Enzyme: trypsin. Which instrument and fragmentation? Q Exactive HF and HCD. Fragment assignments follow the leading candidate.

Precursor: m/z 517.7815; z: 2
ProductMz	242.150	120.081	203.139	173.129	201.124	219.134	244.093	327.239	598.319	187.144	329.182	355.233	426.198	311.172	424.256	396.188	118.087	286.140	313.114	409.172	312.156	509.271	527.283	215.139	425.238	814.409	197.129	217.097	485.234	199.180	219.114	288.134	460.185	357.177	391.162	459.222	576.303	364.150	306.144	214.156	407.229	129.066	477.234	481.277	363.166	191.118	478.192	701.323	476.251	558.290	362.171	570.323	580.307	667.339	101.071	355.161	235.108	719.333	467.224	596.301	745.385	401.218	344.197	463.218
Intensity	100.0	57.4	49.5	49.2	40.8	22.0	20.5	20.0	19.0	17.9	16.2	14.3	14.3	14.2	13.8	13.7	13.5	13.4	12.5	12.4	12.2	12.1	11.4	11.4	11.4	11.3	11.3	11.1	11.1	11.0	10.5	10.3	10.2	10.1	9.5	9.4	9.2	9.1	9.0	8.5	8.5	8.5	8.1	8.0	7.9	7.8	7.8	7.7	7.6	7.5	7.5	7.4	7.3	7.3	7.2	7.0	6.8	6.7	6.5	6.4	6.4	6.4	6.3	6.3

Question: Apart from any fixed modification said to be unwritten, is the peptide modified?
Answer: No modification to report.

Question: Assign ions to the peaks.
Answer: b3 = 242.15, F immonium = 120.08, y2 = 203.14, int. GDA = 244.09, a4 = 327.24, b7 = 598.32, b4 = 355.23, int. IGD = 286.14, parent-NH3^2+ = 509.27, b6 = 527.28, b9-H2O = 814.41, int. AFS-H2O = 288.13, int. IGDA = 357.18, int. GDAF = 391.16, int. AFS = 306.14, a3 = 214.16, b2 = 129.07, a7 = 570.32, b7-H2O = 580.31, a2 = 101.07, b8 = 745.39

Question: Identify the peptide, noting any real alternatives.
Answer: AGLIGDAFSLA (near certain)